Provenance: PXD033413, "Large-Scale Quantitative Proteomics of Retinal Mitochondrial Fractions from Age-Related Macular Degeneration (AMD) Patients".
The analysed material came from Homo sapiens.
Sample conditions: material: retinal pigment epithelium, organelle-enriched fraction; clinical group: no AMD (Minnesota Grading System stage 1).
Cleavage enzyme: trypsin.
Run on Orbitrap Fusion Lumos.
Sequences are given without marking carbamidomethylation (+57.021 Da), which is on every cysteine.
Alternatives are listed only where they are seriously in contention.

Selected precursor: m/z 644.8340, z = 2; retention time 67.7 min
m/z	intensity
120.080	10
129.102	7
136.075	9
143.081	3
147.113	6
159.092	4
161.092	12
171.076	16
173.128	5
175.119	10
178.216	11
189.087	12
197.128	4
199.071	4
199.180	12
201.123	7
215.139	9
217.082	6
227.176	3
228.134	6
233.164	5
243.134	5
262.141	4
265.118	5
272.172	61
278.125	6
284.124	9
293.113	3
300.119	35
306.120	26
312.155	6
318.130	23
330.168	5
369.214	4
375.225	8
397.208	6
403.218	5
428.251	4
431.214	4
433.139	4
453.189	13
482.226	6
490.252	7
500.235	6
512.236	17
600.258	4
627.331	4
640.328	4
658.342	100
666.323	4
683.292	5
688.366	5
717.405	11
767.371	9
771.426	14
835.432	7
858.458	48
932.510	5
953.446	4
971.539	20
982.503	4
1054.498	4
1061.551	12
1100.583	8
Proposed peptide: TSEISIPADLDK
Reliability: confident, 99%
Mods: none; Theoretical neutral mass: 1287.6558 Da; Protein: Utrophin (UTRN, P46939); Protein positions: 2222-2233; Protein's organism: Homo sapiens; Neutral mass: 1287.653 Da
Identified fragments:
120.080	10	unknown
129.102	7	y1-H2O
136.075	9	unknown
143.081	3	unknown
147.113	6	y1
159.092	4	unknown
161.092	12	a2
171.076	16	b2-H2O
173.128	5	int(IS-CO)
175.119	10	unknown
178.216	11	unknown
189.087	12	b2
197.128	4	unknown
199.071	4	int(SE-H2O)
199.180	12	unknown
201.123	7	int(IS)
215.139	9	int(EI-CO)
217.082	6	int(SE)
227.176	3	unknown
228.134	6	unknown
233.164	5	unknown
243.134	5	int(EI)
262.141	4	y2
265.118	5	unknown
272.172	61	unknown
278.125	6	unknown
284.124	9	int(PAD)
293.113	3	unknown
300.119	35	b3-H2O
306.120	26	unknown
312.155	6	int(SEI-H2O)
318.130	23	b3
330.168	5	int(SEI)
369.214	4	int(SIPA)
375.225	8	y3
397.208	6	int(IPAD)
403.218	5	a4
428.251	4	unknown
431.214	4	b4
433.139	4	unknown
453.189	13	unknown
482.226	6	unknown
490.252	7	y4
500.235	6	b5-H2O
512.236	17	int(PADLD)
600.258	4	unknown
627.331	4	unknown
640.328	4	y6-H2O
658.342	100	y6
666.323	4	unknown
683.292	5	unknown
688.366	5	unknown
717.405	11	unknown
767.371	9	unknown
771.426	14	y7
835.432	7	unknown
858.458	48	y8
932.510	5	unknown
953.446	4	unknown
971.539	20	y9
982.503	4	unknown
1054.498	4	unknown
1061.551	12	unknown
1100.583	8	y10